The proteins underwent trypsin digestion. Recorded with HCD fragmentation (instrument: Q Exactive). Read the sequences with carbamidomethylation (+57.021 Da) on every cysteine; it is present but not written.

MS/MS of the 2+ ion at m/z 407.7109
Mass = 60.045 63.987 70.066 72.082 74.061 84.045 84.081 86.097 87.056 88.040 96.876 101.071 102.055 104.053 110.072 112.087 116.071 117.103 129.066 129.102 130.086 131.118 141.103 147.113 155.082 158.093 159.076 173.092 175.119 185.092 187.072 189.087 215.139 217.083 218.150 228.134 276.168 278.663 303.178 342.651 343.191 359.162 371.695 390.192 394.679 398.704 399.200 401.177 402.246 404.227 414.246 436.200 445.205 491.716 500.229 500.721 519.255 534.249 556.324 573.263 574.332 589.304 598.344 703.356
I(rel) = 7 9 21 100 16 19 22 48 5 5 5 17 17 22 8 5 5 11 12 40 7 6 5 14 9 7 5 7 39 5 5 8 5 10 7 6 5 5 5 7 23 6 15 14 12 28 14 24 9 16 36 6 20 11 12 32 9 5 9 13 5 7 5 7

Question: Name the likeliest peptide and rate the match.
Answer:
* ERDPAAR [good, 85%]
* another sequence or form [speculative, 15%]

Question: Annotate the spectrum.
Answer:
175.119 y1
414.246 y4
343.191 y6²⁺
401.177 b3
158.093 y1-NH3
102.055 a1
398.704 prec-H2O²⁺
399.200 prec-NH3²⁺
70.066 Imm-P
84.045 Imm-E-H2O
88.040 Imm-D
112.087 Imm-R-NH3

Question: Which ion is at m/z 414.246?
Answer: You are looking at y4 at m/z 414.246, which corresponds to the last 4 residues (PAAR), charge 1+.